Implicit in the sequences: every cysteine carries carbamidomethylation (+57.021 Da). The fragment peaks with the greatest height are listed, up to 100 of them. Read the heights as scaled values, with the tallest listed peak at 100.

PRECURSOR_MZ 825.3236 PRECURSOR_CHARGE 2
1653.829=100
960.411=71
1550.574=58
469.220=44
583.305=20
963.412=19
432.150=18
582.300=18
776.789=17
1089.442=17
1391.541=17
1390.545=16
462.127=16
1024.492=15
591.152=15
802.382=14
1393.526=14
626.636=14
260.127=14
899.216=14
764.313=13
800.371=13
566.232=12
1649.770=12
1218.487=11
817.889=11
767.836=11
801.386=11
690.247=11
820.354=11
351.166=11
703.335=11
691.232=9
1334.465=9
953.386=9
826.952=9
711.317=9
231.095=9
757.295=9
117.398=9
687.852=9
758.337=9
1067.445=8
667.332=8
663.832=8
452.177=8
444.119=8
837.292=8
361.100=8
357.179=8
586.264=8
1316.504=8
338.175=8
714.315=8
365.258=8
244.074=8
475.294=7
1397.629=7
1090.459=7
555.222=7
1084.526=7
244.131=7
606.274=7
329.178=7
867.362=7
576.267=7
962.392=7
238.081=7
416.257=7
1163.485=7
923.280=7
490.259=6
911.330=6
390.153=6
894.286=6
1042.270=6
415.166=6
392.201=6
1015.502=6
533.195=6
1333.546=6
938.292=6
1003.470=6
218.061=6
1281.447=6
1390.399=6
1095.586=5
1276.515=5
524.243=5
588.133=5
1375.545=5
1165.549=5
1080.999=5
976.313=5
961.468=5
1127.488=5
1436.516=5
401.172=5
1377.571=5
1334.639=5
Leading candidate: VCGDEECSMLMYR
Confidence: 99%
Modifications: only the fixed ones | Precursor error: -1.7 ppm | Intensity explained: 29% | Protein's organism: Mus musculus | Observed mass: 1648.633 Da
Fragment annotation: y2 338.175, b4 432.150, internal CGDE 462.127, y3 469.220, y4 582.300, b6 690.247, y6 800.371, y7 960.411, y8 1089.442, y9 1218.487, y10-NH3 1316.504, y10 1333.546, y11 1390.545, y11 isotope 1391.541, y12 1550.574

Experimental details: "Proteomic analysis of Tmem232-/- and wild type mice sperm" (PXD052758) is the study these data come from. The analysed material came from Mus musculus. Conditions of this sample: material: sperm from caudal epididymis; time: 8 weeks old; multiplexed genotypes: Tmem232 knockout and wild type. Cleavage enzyme: trypsin. The spectra were recorded on timsTOF Pro. Where isotope peaks gave a fragment's charge, it was converted to its singly charged m/z.